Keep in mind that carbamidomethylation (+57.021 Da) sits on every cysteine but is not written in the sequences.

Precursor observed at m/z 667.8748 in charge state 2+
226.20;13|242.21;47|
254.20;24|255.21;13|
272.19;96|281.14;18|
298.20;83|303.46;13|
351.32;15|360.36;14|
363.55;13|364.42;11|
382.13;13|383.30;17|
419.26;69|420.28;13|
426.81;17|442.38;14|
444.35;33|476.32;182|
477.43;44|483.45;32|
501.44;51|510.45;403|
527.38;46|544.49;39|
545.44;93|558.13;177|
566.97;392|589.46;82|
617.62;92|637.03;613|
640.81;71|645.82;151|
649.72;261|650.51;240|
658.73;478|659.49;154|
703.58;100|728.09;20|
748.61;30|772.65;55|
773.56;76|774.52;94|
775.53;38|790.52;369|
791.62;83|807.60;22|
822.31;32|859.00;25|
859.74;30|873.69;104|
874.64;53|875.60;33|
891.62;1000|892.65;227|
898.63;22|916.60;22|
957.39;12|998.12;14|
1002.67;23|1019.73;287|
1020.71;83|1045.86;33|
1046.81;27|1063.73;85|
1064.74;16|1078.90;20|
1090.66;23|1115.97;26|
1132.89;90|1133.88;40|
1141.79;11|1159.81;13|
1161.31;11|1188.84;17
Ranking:
1. TTIKTSNLGFPR (0.99)
Modified residues: none
Molecular formula: C59H99N17O18
Theoretical neutral mass: 1333.7354 Da
Explained intensity: 68%
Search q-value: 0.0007
Protein match: 5-methyltetrahydropteroyltriglutamate--homocysteine methyltransferase (metE, A6QE38)
Location: 2-13
Precursor neutral mass: 1333.735 Da
Stretches of unproven order: P11-R12
Peaks accounted for:
y2 +PR 272.19
y3 +F 419.26
y4 +G 476.32
y5 +L 589.46
y6 +N 703.58
y7 +S 790.52
y8 +T 891.62
y9 +K 1019.73
y9²⁺ 510.45
y10 +I 1132.89
y10²⁺ 566.97
y11²⁺ +T 617.62
b4 444.35
b5 +T 545.44
b8 +SNL 859.74
b9 +G 916.60
b10 +F 1063.73
y2-H2O 254.20
y7-H2O 772.65
y7-NH3 773.56
y8-H2O 873.69
y9-NH3 1002.67
y9-H2O²⁺ 501.44
y10-H2O²⁺ 558.13
b3-H2O 298.20
b5-H2O 527.38
b9-H2O 898.63
prec-H2O²⁺ 658.73
y3+i 420.28
y4+i 477.43
y7+i 791.62
y8+i 892.65
y9+i 1020.71
b10+i 1064.74
y10+i 1133.88

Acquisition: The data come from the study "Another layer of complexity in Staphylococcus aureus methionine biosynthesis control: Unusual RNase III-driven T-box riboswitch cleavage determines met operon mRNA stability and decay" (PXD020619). The specimen is from Staphylococcus aureus subsp. aureus str. Newman. Sample details: strain: Newman; material: cells; medium: chemically defined medium without methionine; treatment: methionine addition after methionine deprivation; dose: 10 mM methionine. Protein cleavage by trypsin. Fragment tolerance: 0.5 m/z.